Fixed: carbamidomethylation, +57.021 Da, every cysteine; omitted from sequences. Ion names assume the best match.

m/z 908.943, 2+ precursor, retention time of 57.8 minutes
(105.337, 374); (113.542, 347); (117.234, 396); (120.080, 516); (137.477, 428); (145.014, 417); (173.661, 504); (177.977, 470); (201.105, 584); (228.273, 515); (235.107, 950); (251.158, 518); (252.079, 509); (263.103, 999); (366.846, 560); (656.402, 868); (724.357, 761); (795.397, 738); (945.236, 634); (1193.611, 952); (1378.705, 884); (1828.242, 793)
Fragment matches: y6 724.357, y7 +A 795.397, y11 1193.611, b2 +DF 263.103, a2 235.107, imm F 120.080
Candidate: DFITM(ox)GELVAYDAISR, probability 0.90
Calculated mass: 1815.8713 Da
Share of listed intensity explained: 36%
Protein match: succinate dehydrogenase (sdhA, A0A0S3UKA6)
Residues: 582-597
Neutral mass: 1815.871 Da

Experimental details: Organism(s): Prevotella intermedia ATCC 25611 = DSM 20706. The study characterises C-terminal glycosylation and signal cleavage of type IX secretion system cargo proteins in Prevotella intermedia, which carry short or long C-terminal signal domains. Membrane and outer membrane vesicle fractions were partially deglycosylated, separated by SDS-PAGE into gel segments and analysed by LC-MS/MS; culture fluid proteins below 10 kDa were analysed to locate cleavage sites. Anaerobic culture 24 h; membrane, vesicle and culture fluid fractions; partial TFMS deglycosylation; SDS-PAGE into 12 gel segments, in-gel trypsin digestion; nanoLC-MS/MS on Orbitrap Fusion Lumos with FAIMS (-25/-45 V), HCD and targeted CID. Conditions of this sample: strain: ATCC 25611; medium: brain-heart infusion and tryptic soy broth with hemin, vitamin K and cysteine; time: 24 h growth. Enzyme used for proteolysis: trypsin. What were the spectra measured on? Orbitrap Fusion Lumos.